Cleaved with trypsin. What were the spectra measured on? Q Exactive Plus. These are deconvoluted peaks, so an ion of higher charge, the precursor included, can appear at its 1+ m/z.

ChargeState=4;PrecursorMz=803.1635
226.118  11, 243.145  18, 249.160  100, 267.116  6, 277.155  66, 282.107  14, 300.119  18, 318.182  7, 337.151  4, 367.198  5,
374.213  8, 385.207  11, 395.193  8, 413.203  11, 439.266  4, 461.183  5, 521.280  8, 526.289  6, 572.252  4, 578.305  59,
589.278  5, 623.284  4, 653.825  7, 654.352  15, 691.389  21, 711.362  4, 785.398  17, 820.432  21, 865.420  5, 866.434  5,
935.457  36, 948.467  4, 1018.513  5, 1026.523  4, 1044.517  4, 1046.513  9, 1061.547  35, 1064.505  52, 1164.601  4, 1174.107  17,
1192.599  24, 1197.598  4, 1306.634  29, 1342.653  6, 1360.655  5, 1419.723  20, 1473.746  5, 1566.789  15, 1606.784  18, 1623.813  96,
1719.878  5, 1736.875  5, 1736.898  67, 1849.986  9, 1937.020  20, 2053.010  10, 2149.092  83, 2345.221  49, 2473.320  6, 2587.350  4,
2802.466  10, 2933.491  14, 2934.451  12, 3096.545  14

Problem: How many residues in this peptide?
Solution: The peptide is 28 residues long.

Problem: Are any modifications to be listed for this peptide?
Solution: None.

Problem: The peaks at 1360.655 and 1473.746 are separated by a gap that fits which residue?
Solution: Observed difference: 113.091. Matching residue: leucine or isoleucine (L/I). Residue mass: 113.084.

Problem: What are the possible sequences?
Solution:
#1 IYMSQNKPVPDSIIGFLNKEDEIGFQAR (prob. 0.99)

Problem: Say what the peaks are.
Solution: 243.145 internal NK, 249.160 a2, 277.155 b2, 282.107 internal PDS-H2O, 300.119 internal PDS, 318.182 internal IGF, 374.213 y3, 413.203 internal PDSI, 439.266 internal NKPV, 461.183 internal MSQN, 521.280 y4, 526.289 internal PDSII, 578.305 y5, 623.284 b5, 653.825 y11^2, 691.389 y6, 785.398 b14-NH3^2, 820.432 y7, 865.420 b7, 935.457 y8, 1026.523 y18^2, 1044.517 b9-NH3, 1061.547 b9, 1064.505 y9, 1164.601 y21-NH3^2, 1192.599 y10, 1306.634 y11, 1342.653 b12-H2O, 1360.655 b12, 1419.723 y12, 1473.746 b13, 1566.789 y13, 1606.784 y14-NH3, 1623.813 y14, 1719.878 y15-NH3, 1736.898 y15, 1849.986 y16, 1937.020 y17, 2149.092 y19, 2345.221 y21, 2473.320 y22, 2587.350 y23, 2802.466 y25, 2933.491 y26, 3096.545 y27

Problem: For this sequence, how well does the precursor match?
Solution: Computed m/z 803.1629, giving +0.7 ppm error.

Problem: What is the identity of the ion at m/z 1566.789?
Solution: The ion y13 gives the peak at m/z 1566.789; it corresponds to the last 13 residues (FLNKEDEIGFQAR), charge 1+.

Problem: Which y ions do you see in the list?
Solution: y3, y4, y5, y6, y7, y8, y9, y10, y11, y12, y13, y14, y15, y16, y17, y18, y19, y21, y22, y23, y25, y26 and y27.